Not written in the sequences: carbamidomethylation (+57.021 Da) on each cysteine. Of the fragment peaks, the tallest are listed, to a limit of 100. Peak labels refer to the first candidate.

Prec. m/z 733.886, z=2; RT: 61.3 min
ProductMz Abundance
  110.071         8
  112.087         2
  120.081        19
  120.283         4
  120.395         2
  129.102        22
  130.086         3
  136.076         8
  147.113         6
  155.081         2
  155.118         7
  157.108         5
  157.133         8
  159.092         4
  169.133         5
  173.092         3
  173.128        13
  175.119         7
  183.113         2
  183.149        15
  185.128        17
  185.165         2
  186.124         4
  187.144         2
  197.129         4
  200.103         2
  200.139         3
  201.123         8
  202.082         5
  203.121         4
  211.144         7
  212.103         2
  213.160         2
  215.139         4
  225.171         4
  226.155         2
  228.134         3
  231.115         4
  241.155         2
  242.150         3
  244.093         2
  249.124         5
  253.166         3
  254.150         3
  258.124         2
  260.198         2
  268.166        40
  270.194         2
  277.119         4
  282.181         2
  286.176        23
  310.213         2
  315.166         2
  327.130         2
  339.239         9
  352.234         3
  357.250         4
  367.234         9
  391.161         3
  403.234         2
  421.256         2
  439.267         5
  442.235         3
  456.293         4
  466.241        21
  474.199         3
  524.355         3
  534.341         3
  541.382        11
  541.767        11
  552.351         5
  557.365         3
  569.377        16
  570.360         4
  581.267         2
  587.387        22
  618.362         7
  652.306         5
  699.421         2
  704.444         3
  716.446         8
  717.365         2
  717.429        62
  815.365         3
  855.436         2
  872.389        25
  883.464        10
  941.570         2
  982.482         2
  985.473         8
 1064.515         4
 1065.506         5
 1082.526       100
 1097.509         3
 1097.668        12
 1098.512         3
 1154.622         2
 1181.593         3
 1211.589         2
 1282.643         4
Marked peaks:
* 175.119 = y1
* 466.241 = y4
* 581.267 = y5
* 652.306 = y6
* 815.365 = y7
* 872.389 = y8
* 985.473 = y9
* 1082.526 = y10
* 541.767 = y10(2+)
* 1181.593 = y11
* 1282.643 = y12
* 185.128 = b2
* 286.176 = b3
* 157.108 = y1-H2O
* 1064.515 = y10-H2O
* 1065.506 = y10-NH3
* 268.166 = b3-H2O
* 367.234 = b4-H2O
* 157.133 = a2
* 155.081 = int AT-H2O
* 169.133 = int VP-CO
* 173.092 = int AT
* 173.128 = int TV-CO
* 183.113 = int TV-H2O
* 183.149 = int PI-CO
* 197.129 = int VP
* 201.123 = int TV
* 211.144 = int PI
* 244.093 = int ADG
* 310.213 = int VPI
* 391.161 = int ADGF
* 112.087 = imm R-NH3
* 120.081 = imm F
* 136.076 = imm Y
Candidate peptides:
#1 IATVPIGYADGFSR, probability 99%
Modifications: none
Calculated monoisotopic mass: 1465.7565 Da
Matched intensity: 53%
Observed mass: 1465.757 Da

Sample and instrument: Digestion enzyme: trypsin. Instrument: Orbitrap Exploris 480, HCD.